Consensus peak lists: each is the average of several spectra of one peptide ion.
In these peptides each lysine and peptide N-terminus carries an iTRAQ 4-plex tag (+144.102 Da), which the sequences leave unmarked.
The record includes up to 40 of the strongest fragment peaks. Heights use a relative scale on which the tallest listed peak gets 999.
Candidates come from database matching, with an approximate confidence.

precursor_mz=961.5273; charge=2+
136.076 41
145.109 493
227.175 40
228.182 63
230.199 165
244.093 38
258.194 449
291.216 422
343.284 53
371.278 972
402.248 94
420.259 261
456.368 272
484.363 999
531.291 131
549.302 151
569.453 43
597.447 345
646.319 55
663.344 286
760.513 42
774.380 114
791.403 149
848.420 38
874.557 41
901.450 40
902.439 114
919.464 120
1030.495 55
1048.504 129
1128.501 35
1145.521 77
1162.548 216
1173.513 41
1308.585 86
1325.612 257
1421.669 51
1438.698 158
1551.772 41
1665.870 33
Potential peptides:
- ILILYNEQQNEEK [0.99]
Mods: only the fixed ones
Intensity explained: 97%
Cleavages seen: 12 of 12
Order not shown by the fragments: none
Peak identities:
b3: 484.363
b2: 371.278
intact tag: 145.109
b1: 258.194
y1: 291.216
b4: 597.447
y4: 663.344
a3: 456.368
y2: 420.259
y9: 1325.612
y8: 1162.548
a1: 230.199
y10: 1438.698
y3: 549.302
y5: 791.403
y3-H2O: 531.291
y7: 1048.504
y6: 919.464
y5-NH3: 774.380
y6-NH3: 902.439
y2-H2O: 402.248
y9-NH3: 1308.585
y8-NH3: 1145.521
y4-NH3: 646.319
y7-H2O: 1030.495
a2: 343.284
y10-NH3: 1421.669
a4: 569.453
b5: 760.513
b6: 874.557
immonium Y: 136.076
y11: 1551.772
LI internal: 227.175
y6-H2O: 901.450
NE internal: 244.093

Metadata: The biological source of the sample is Plasmodium falciparum. Fragmentation by HCD.